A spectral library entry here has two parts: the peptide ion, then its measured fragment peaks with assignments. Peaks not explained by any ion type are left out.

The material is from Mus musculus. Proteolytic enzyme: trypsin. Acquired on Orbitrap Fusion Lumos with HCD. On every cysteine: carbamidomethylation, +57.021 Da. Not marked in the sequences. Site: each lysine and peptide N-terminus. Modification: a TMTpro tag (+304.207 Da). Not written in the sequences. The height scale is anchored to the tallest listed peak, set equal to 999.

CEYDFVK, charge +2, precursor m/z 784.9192
305.214, Intensität 376 (whole tag) / 437.251, Intensität 116 (a(1)) / 451.320, Intensität 767 (y(1)) / 465.246, Intensität 307 (b(1)) / 550.389, Intensität 215 (y(2)) /
566.294, Intensität 161 (a(2)) / 594.288, Intensität 414 (b(2)) / 697.458, Intensität 504 (y(3)) / 729.357, Intensität 118 (a(3)) / 757.352, Intensität 132 (b(3)) /
812.484, Intensität 237 (y(4)) / 872.378, Intensität 999 (b(4)) / 975.546, Intensität 199 (y(5)) / 991.448, Intensität 162 (a(5)) / 1019.448, Intensität 653 (b(5)) /
1090.526, Intensität 172 (a(6)) / 1104.596, Intensität 118 (y(6)) / 1118.520, Intensität 482 (b(6))
Match probability: 0.99

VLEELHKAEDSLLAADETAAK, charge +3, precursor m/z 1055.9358
305.214, Intensität 516 (whole tag) / 376.288, Intensität 388 (a(1)) / 404.284, Intensität 786 (b(1)) / 451.320, Intensität 999 (y(1)) / 517.367, Intensität 376 (b(2)) /
522.358, Intensität 835 (y(2)) / 593.395, Intensität 615 (y(3)) / 646.410, Intensität 373 (b(3)) / 694.442, Intensität 417 (y(4)) / 729.454, Intensität 407 (b(7)++) /
747.462, Intensität 189 (a(4)) / 764.976, Intensität 141 (b(8)++) / 775.453, Intensität 563 (b(4)) / 805.475, Intensität 148 (y(5)-H2O) / 823.486, Intensität 499 (y(5)) /
829.491, Intensität 366 (b(9)++) / 887.008, Intensität 581 (b(10)++) / 888.542, Intensität 404 (b(5)) / 921.512, Intensität 242 (b(11)-H2O++) / 930.525, Intensität 491 (b(11)++) /
938.511, Intensität 551 (y(6)) / 978.061, Intensität 282 (b(12)-H2O++) / 987.065, Intensität 750 (b(12)++) / 997.604, Intensität 161 (a(6)) / 1009.548, Intensität 522 (y(7)) /
1025.596, Intensität 283 (b(6)) / 1043.609, Intensität 713 (b(13)++) / 1079.127, Intensität 253 (b(14)++) / 1079.633, Intensität 436 (b(14)++ isotope) / 1080.587, Intensität 699 (y(8)) /
1139.630, Intensität 185 (y(16)++) / 1193.669, Intensität 305 (y(9)) / 1306.758, Intensität 107 (y(10)) / 1393.783, Intensität 263 (y(11))
Match probability: 0.99